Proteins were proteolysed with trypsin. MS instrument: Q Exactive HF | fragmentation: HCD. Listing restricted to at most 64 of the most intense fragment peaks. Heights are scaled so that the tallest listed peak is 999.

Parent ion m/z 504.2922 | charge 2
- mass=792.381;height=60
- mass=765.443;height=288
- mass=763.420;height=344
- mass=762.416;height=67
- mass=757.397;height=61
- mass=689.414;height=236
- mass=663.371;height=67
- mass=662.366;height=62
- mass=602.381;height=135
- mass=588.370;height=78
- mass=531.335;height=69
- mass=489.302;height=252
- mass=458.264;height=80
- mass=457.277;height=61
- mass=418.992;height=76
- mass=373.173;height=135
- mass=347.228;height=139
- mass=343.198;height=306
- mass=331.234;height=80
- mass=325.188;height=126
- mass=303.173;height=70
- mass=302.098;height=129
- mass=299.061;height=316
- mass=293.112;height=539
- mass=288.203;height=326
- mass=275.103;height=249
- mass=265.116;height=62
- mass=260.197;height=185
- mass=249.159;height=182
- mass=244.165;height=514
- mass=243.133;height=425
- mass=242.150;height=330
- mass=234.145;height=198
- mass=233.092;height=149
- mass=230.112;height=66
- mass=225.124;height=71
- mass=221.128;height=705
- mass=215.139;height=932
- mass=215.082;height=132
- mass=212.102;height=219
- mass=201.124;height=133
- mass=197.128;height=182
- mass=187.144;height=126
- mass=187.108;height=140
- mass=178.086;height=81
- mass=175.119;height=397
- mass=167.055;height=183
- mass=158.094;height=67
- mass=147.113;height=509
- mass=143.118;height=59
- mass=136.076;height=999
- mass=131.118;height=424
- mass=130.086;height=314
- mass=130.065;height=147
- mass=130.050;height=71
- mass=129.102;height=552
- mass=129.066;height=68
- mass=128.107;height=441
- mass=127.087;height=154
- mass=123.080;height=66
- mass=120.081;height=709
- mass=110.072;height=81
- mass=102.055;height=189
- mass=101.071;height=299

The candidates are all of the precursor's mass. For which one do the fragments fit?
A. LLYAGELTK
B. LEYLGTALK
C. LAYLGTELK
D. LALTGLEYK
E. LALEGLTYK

It's B: LEYLGTALK.

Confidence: 99%
Fragment assignments: 102.055 is E immonium, 129.102 is y1-H2O, 130.086 is y1-NH3, 136.076 is Y immonium, 147.113 is y1, 212.102 is GTA-H2O internal, 215.139 is a2, 225.124 is b2-H2O, 230.112 is GTA internal, 243.133 is b2, 260.197 is y2, 331.234 is y3, 343.198 is LGTA internal, 489.302 is y5, 602.381 is y6, 765.443 is y7